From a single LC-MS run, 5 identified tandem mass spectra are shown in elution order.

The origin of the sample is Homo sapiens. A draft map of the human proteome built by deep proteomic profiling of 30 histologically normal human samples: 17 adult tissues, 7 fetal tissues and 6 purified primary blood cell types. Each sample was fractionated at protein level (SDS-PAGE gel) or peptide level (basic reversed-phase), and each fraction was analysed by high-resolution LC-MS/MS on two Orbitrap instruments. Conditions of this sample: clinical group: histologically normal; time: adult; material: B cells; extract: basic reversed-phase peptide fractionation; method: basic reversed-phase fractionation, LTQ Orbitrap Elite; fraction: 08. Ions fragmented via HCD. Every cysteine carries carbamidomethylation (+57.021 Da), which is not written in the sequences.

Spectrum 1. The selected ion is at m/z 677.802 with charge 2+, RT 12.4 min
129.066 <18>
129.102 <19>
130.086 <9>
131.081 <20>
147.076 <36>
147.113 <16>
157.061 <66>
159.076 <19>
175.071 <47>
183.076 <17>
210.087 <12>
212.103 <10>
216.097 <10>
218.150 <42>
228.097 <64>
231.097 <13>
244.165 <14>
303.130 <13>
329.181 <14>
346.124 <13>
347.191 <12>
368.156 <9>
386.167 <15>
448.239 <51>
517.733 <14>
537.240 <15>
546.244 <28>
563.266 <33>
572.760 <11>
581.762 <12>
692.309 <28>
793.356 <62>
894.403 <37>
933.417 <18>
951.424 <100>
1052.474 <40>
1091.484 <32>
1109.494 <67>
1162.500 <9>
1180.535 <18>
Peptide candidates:
1. SSAGTGTTEDTEAK (high, 99%)
Modifications: none
Chemical formula: C52H87N15O27
Bond coverage: 12 of 13
From protein: SAP domain-containing ribonucleoprotein (SARNP, P82979)
Organism: Homo sapiens
Interpreted peaks:
129.066 <18> AG internal
129.102 <19> y1-H2O
130.086 <9> y1-NH3
131.081 <20> SA-CO internal
147.076 <36> a2
147.113 <16> y1
157.061 <66> b2-H2O
159.076 <19> SA internal
175.071 <47> b2
183.076 <17> none
210.087 <12> none
212.103 <10> none
216.097 <10> SAG internal
218.150 <42> y2
228.097 <64> b3-H2O
231.097 <13> TE internal
244.165 <14> none
303.130 <13> b4
329.181 <14> y3-H2O
346.124 <13> TED internal
347.191 <12> y3
368.156 <9> none
386.167 <15> b5-H2O
448.239 <51> y4
517.733 <14> y10-H2O++
537.240 <15> none
546.244 <28> y5-NH3
563.266 <33> y5
572.760 <11> none
581.762 <12> y12-H2O++
692.309 <28> y6
793.356 <62> y7
894.403 <37> y8
933.417 <18> y9-H2O
951.424 <100> y9
1052.474 <40> y10
1091.484 <32> y11-H2O
1109.494 <67> y11
1162.500 <9> none
1180.535 <18> y12

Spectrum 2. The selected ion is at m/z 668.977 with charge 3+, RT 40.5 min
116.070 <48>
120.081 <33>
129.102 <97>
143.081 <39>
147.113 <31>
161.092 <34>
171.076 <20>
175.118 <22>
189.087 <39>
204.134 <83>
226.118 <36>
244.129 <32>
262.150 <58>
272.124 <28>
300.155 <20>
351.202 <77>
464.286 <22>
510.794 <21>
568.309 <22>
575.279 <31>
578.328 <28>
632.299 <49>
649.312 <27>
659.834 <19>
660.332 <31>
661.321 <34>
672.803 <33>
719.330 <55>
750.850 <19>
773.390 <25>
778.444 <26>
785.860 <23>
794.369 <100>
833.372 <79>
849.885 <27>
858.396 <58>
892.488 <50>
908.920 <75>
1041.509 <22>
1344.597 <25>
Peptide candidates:
1. STTQSRPPWMNSGPSESR (high, 99%)
Modifications: none
Chemical formula: C82H129N27O30S
Bond coverage: 12 of 17
From protein: Splicing factor 1 (SF1, Q15637)
Organism: Homo sapiens
Interpreted peaks:
116.070 <48> none
120.081 <33> none
129.102 <97> none
143.081 <39> none
147.113 <31> none
161.092 <34> a2
171.076 <20> b2-H2O
175.118 <22> y1
189.087 <39> b2
204.134 <83> none
226.118 <36> none
244.129 <32> none
262.150 <58> y2
272.124 <28> b3-H2O
300.155 <20> none
351.202 <77> none
464.286 <22> none
510.794 <21> none
568.309 <22> none
575.279 <31> y5
578.328 <28> none
632.299 <49> y6
649.312 <27> none
659.834 <19> none
660.332 <31> none
661.321 <34> b6
672.803 <33> y12++
719.330 <55> y7
750.850 <19> y13++
773.390 <25> none
778.444 <26> none
785.860 <23> y14-NH3++
794.369 <100> y14++
833.372 <79> y8
849.885 <27> y15-NH3++
858.396 <58> y15++
892.488 <50> none
908.920 <75> y16++
1041.509 <22> b9
1344.597 <25> y12
Probably mixed in: SDDKNTVNLFGK, 2+, precursor 669.34. Ions: 147.113: y1, 204.134: y2, 351.202: y3, 464.286: y4, 578.328: y5, 778.444: y7, 892.488: y8

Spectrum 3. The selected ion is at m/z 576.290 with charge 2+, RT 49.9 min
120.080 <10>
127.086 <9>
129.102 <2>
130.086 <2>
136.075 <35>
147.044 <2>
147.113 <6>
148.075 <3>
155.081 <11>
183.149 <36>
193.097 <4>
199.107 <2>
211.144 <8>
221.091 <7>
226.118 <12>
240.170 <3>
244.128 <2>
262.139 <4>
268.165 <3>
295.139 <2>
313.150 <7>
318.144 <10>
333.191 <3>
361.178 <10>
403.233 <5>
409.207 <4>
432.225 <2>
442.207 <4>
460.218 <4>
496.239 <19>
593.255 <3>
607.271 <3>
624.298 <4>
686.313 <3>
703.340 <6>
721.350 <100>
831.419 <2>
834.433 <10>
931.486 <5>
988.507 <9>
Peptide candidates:
1. YGPLPQSFDK (high, 99%)
Modifications: none
Chemical formula: C54H78N12O16
Bond coverage: 9 of 9
From protein: Cytochrome c oxidase subunit 4 isoform 1, mitochondrial (COX4I1, P13073)
Organism: Homo sapiens
Interpreted peaks:
120.080 <10> immonium F
127.086 <9> GP-CO internal
129.102 <2> y1-H2O
130.086 <2> y1-NH3
136.075 <35> immonium Y
147.044 <2> none
147.113 <6> y1
148.075 <3> none
155.081 <11> GP internal
183.149 <36> PL-CO internal
193.097 <4> a2
199.107 <2> none
211.144 <8> PL internal
221.091 <7> b2
226.118 <12> PQ internal
240.170 <3> none
244.128 <2> y2-H2O
262.139 <4> y2
268.165 <3> GPL internal
295.139 <2> PQS-H2O internal
313.150 <7> PQS internal
318.144 <10> b3
333.191 <3> none
361.178 <10> y6++
403.233 <5> none
409.207 <4> y3
432.225 <2> none
442.207 <4> none
460.218 <4> PQSF internal
496.239 <19> y4
593.255 <3> none
607.271 <3> y5-NH3
624.298 <4> y5
686.313 <3> none
703.340 <6> y6-H2O
721.350 <100> y6
831.419 <2> none
834.433 <10> y7
931.486 <5> y8
988.507 <9> y9

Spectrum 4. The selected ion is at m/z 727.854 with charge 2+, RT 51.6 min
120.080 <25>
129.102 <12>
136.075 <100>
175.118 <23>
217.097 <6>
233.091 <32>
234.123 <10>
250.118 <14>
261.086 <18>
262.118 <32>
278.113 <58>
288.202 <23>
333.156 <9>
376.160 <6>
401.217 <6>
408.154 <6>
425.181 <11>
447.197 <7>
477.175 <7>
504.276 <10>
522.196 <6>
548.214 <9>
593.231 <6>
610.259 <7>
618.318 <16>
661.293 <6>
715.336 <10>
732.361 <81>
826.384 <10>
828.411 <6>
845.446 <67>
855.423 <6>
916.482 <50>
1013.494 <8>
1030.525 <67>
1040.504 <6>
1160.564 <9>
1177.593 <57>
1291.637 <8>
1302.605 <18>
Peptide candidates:
1. YNFNAINNSEIR (high, 99%)
Modifications: none
Chemical formula: C63H95N19O21
Bond coverage: 10 of 11
From protein: Leukotriene A-4 hydrolase (LTA4H, P09960)
Organism: Homo sapiens
Interpreted peaks:
120.080 <25> immonium F
129.102 <12> none
136.075 <100> immonium Y
175.118 <23> y1
217.097 <6> none
233.091 <32> none
234.123 <10> NF-CO internal
250.118 <14> a2
261.086 <18> b2-NH3
262.118 <32> NF internal
278.113 <58> b2
288.202 <23> y2
333.156 <9> FNA internal
376.160 <6> NFN internal
401.217 <6> none
408.154 <6> b3-NH3
425.181 <11> b3
447.197 <7> NFNA internal
477.175 <7> none
504.276 <10> y4
522.196 <6> b4-NH3
548.214 <9> none
593.231 <6> b5-NH3
610.259 <7> b5
618.318 <16> y5
661.293 <6> none
715.336 <10> y6-NH3
732.361 <81> y6
826.384 <10> none
828.411 <6> y7-NH3
845.446 <67> y7
855.423 <6> none
916.482 <50> y8
1013.494 <8> y9-NH3
1030.525 <67> y9
1040.504 <6> none
1160.564 <9> y10-NH3
1177.593 <57> y10
1291.637 <8> y11
1302.605 <18> none

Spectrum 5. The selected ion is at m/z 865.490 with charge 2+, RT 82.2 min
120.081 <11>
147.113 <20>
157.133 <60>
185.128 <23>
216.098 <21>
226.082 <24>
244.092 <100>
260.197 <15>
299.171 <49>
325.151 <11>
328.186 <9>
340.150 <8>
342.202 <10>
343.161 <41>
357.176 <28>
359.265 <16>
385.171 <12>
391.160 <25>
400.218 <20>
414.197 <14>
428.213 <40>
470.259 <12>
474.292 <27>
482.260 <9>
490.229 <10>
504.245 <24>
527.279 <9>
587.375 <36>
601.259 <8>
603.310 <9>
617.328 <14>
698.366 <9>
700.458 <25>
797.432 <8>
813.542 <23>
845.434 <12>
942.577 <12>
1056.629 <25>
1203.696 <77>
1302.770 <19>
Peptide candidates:
1. AINEVFNELILDVLK (high, 99%)
Modifications: none
Chemical formula: C80H132N18O24
Bond coverage: 13 of 14
From protein: Switch-associated protein 70 (SWAP70, Q9UH65)
Organism: Homo sapiens
Interpreted peaks:
120.081 <11> immonium F
147.113 <20> y1
157.133 <60> a2
185.128 <23> b2
216.098 <21> NE-CO internal
226.082 <24> NE-H2O internal
244.092 <100> NE internal
260.197 <15> y2
299.171 <49> b3
325.151 <11> NEV-H2O internal
328.186 <9> LDV internal
340.150 <8> none
342.202 <10> ILD internal
343.161 <41> NEV internal
357.176 <28> INE internal
359.265 <16> y3
385.171 <12> none
391.160 <25> FNE internal
400.218 <20> a4
414.197 <14> none
428.213 <40> b4
470.259 <12> NELI internal
474.292 <27> y4
482.260 <9> none
490.229 <10> NEVF internal
504.245 <24> FNEL internal
527.279 <9> b5
587.375 <36> y5
601.259 <8> none
603.310 <9> none
617.328 <14> none
698.366 <9> none
700.458 <25> y6
797.432 <8> none
813.542 <23> y7
845.434 <12> none
942.577 <12> y8
1056.629 <25> y9
1203.696 <77> y10
1302.770 <19> y11